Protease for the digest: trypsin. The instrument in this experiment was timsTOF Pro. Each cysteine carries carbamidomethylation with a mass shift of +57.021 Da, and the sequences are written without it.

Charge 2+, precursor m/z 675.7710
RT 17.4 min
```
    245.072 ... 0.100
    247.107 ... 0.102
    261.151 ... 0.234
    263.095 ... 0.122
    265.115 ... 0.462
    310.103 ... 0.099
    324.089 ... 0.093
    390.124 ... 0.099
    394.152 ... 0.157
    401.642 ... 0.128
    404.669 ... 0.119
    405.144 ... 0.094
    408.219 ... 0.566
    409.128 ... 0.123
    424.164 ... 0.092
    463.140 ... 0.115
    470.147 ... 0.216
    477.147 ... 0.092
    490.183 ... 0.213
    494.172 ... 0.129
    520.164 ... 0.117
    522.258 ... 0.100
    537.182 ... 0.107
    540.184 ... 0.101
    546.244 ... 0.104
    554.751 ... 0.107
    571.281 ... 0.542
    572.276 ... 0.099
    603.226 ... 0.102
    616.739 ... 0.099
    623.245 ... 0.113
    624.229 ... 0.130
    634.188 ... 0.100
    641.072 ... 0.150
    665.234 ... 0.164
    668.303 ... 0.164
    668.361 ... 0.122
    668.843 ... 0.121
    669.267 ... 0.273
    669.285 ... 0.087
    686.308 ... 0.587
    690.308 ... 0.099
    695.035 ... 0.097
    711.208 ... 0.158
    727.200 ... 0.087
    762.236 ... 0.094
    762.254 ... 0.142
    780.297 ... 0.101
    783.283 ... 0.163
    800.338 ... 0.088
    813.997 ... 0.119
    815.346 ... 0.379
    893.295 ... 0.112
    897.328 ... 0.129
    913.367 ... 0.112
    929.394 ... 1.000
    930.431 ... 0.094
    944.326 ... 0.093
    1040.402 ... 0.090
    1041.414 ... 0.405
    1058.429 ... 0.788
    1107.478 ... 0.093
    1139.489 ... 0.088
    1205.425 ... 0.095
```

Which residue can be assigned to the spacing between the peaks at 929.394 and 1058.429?
Observed difference: 129.035. Matching residue: glutamate (E). Residue mass: 129.043.

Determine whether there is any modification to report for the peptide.
Nope.

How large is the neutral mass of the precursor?
M = (m/z − 1.00728) × 2 = 1349.527 Da.

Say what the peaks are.
  261.151 y2 +NK
  408.219 y3 +F
  571.281 y4 +Y
  686.308 y5 +D
  815.346 y6 +E
  929.394 y7 +N
  1058.429 y8 +E
  665.234 b5
  669.285 y5-17
  762.254 b6-18
  265.115 a2
  394.152 a3
  245.072 int(ED)

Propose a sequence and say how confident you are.
EYENEDYFNK, secure, 99%

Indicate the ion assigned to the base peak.
The identity of the m/z 929.394 peak is y7: the last 7 residues (NEDYFNK), charge 1+.

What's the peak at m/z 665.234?
m/z: 665.234 | Ion: b5 | Description: the first 5 residues (EYENE), charge 1+